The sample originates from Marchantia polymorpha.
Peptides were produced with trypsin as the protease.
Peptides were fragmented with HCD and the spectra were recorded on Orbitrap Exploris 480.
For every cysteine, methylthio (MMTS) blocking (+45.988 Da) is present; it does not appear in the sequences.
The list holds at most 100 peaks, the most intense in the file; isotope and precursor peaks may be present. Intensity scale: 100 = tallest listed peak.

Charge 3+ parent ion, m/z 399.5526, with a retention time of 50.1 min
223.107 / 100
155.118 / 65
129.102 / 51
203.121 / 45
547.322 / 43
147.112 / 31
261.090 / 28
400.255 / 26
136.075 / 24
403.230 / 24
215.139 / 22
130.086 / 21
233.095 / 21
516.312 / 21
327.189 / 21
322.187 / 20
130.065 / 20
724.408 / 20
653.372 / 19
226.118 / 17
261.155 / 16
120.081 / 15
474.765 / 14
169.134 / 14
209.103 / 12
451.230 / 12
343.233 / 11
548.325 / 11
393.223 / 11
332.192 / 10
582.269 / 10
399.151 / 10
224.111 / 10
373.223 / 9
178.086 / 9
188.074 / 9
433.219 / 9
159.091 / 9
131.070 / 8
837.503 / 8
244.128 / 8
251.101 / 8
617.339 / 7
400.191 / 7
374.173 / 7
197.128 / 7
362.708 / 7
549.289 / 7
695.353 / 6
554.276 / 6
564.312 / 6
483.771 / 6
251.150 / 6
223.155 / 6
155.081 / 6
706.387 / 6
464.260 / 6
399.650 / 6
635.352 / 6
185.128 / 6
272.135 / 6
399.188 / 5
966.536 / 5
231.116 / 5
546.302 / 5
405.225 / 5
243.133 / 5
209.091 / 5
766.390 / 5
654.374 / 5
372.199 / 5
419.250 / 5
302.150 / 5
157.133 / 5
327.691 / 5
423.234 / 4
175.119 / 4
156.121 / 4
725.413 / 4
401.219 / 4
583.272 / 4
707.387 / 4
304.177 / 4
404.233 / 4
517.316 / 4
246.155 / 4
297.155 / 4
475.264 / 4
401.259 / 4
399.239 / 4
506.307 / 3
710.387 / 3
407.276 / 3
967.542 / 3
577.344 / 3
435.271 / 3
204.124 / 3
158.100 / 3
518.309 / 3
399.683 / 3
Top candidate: VMELAHIAANK 99%
PTMs: none; Theoretical neutral mass: 1195.6383 Da; Cleavages seen: 10 of 10; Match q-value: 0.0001; Observed mass: 1195.636 Da
What each peak is:
y1: 147.112
y2: 261.155
y3: 332.192
y4: 403.230
y5: 516.312
y6: 653.372
y6^2: 327.189
y7: 724.408
y7^2: 362.708
y8^2: 419.250
y9: 966.536
y9^2: 483.771
y10^2: 549.289
b2: 231.116
y1-H2O: 129.102
y1-NH3: 130.086
y2-NH3: 244.128
y9-H2O^2: 474.765
a2: 203.121
internal-LAH: 322.187
internal-MEL: 374.173
internal-AHIA: 393.223
internal-LAHI: 435.271
internal-ELAH: 451.230
a2 isotope: 204.124
y6^2 isotope: 327.691
y4 isotope: 404.233
y9-H2O^2 isotope: 475.264
y5 isotope: 517.316
y6 isotope: 654.374
y7 isotope: 725.413
y9 isotope: 967.542